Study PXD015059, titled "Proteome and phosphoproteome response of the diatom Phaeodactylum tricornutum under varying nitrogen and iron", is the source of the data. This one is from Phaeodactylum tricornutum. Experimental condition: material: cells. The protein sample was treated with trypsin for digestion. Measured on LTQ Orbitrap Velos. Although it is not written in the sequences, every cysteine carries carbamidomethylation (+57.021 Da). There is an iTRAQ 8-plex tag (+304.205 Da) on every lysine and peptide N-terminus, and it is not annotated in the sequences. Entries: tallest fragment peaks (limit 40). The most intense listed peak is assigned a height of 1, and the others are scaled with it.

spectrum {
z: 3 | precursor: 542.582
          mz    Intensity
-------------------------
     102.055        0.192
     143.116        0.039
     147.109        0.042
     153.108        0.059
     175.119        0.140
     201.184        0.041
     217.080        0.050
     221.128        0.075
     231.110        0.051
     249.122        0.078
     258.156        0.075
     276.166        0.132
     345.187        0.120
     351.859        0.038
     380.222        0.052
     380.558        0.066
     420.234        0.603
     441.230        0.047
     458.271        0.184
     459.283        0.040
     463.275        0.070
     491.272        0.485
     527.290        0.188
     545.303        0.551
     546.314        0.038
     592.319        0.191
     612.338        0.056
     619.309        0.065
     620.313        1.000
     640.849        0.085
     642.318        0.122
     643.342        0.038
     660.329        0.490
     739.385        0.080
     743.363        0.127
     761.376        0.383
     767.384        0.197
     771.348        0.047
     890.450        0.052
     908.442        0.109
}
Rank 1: DAEFTDSLS(ph)TR
Confidence: 0.80
Other contenders: DAEFTDSLST(ph)R, probability 0.15
Localization is not certain.
Protein: Fungal lipase-type domain-containing protein (PHATR_43856, B5Y4J7)
Protein positions: 337-347
Protein's organism: Phaeodactylum tricornutum
Fragment matches for the leading candidate:
m/z 620.313: b3
m/z 420.234: b1
m/z 545.303: y5-H3PO4
m/z 660.329: y6-H3PO4
m/z 491.272: b2
m/z 761.376: y7-H3PO4
m/z 767.384: b4
m/z 102.055: immonium E
m/z 592.319: a3
m/z 458.271: y4-H3PO4
m/z 175.119: y1
m/z 276.166: y2
m/z 345.187: y3-H3PO4
m/z 908.442: y8-H3PO4
m/z 739.385: a4
m/z 249.122: int(FT)
m/z 221.128: int(FT-CO)
m/z 258.156: y2-H2O
m/z 463.275: a2
m/z 231.110: int(FT-H2O)
m/z 217.080: int(TD)